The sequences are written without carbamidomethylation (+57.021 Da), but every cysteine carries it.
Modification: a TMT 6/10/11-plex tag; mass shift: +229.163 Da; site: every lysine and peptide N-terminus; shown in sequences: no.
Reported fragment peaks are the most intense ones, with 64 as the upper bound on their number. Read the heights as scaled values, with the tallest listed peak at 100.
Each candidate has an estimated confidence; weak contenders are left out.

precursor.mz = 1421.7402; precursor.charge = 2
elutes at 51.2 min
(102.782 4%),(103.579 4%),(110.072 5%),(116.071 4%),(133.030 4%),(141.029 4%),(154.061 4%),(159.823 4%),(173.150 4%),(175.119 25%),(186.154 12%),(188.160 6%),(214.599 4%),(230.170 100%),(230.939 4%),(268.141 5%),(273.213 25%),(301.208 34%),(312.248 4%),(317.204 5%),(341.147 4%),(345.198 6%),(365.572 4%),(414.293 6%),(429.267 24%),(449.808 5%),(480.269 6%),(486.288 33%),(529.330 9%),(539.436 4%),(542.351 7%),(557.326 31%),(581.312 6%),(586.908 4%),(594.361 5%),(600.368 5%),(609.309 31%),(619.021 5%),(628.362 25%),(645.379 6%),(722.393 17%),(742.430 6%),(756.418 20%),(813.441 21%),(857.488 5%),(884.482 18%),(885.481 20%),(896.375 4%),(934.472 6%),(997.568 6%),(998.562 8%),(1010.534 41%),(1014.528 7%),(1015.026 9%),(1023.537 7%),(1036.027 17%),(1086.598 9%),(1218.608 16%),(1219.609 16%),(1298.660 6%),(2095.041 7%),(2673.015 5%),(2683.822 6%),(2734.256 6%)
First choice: AQGAAQGAIWGAVVDTQNTEQTLQR [99%]
Modifications: only the fixed ones
Molecular formula: C118[13C]4H197N36[15N]O41
Theoretical neutral mass: 2841.4572 Da
Intensity explained: 56%
Cleavages seen: 11 of 24
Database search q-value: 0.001
Taxon: Mus musculus
Measured neutral mass: 2841.466 Da
Order taken from the database: W10-D15, T16-Q24
Peaks accounted for: y1 175.119 | tag ion 230.170 | a1 273.213 | b1 301.208 | b2 429.267 | b3 486.288 | a4 529.330 | b4 557.326 | a5 600.368 | b5 628.362 | b6 756.418 | b7 813.441 | b8 884.482 | b8 iso1 885.481 | b9 997.568 | y10 1218.608 | y10 iso1 1219.609

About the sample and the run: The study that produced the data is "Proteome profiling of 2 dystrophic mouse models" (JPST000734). In terms of species, the sample is from Mus musculus. Sample details: strain: C57BL/6 background; material: tibialis anterior muscle; health: mixed: healthy and Duchenne muscular dystrophy models; time: 80 weeks of age; multiplexed genotypes: wild type, mdx, mdx52 (3 mice each); fraction: IEF fraction 39. The protease used was trypsin. MS2 spectra: HCD, acquired on Q Exactive.